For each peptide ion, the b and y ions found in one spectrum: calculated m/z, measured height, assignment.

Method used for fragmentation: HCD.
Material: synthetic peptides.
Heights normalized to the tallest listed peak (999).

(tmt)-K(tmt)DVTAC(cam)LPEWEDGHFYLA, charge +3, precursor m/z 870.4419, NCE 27
(203.14 71) <y2>
(351.73 285) <b2^2>
(401.27 107) <b3^2>
(451.79 71) <b4^2>
(487.31 143) <b5^2>
(513.27 36) <y4>
(567.32 535) <b6^2>
(623.87 999) <b7^2>
(650.33 36) <y5>
(672.39 36) <b8^2>
(682.30 71) <y11^2>
(702.46 36) <b2>
(707.35 71) <y6>
(736.91 357) <b9^2>
(822.38 71) <y7>
(829.95 143) <b10^2>
(894.47 143) <b11^2>
(951.99 285) <b12^2>
(980.50 321) <b13^2>
(1133.64 36) <b6>
(1137.50 71) <y9>
(1246.72 143) <b7>
(1363.60 178) <y11>

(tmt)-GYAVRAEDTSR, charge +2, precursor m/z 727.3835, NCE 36
(175.12 380) <y1>
(262.15 30) <y2>
(287.19 40) <b1>
(363.20 999) <y3>
(450.26 40) <b2>
(478.23 140) <y4>
(488.77 30) <b7^2>
(521.29 80) <b3>
(546.29 230) <b8^2>
(620.36 60) <b4>
(640.33 110) <b10^2>
(678.31 80) <y6>
(976.54 70) <b7>
(1091.57 529) <b8>

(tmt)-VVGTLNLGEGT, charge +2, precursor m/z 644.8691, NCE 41
(120.07 80) <y1>
(177.09 60) <y2>
(329.24 350) <b1>
(428.31 220) <b2>
(485.33 250) <b3>
(586.38 889) <b4>
(699.46 529) <b5>
(813.50 999) <b6>
(926.59 60) <b7>
(983.61 50) <b8>
(1112.65 10) <b9>

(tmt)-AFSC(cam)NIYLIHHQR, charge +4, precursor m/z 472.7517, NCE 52
(175.12 300) <y1>
(220.62 50) <y3^2>
(289.15 160) <y4^2>
(301.21 999) <b1>
(303.18 170) <y2>
(345.69 10) <y5^2>
(440.24 330) <y3>
(448.28 440) <b2>
(535.31 140) <b3>
(577.30 180) <y4>
(690.38 80) <y5>
(695.34 30) <b4>
(803.46 30) <y6>
(809.38 20) <b5>
(966.53 10) <y7>

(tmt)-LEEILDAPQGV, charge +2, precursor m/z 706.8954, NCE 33
(118.09 20) <y1>
(175.11 30) <y2>
(303.17 60) <y3>
(343.25 50) <b1>
(400.22 699) <y4>
(471.26 60) <y5>
(472.30 50) <b2>
(601.34 210) <b3>
(714.42 410) <b4>
(827.51 200) <b5>
(942.53 959) <b6>
(1013.57 999) <b7>

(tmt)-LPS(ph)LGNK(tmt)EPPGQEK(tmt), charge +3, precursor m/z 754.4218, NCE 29
(343.25 999) <b1>
(376.28 220) <y1>
(394.23 60) <y5^2>
(440.31 20) <b2>
(442.76 509) <y6^2>
(505.32 70) <y2>
(624.86 50) <b7^2>
(633.38 40) <y3>
(685.91 100) <y8^2>
(689.38 420) <b8^2>
(690.40 140) <y4>
(737.91 30) <b9^2>
(742.93 50) <y9^2>
(771.44 160) <y10^2>
(787.45 180) <y5>
(827.98 210) <y11^2>
(884.50 719) <y6>
(960.01 60) <y13^2>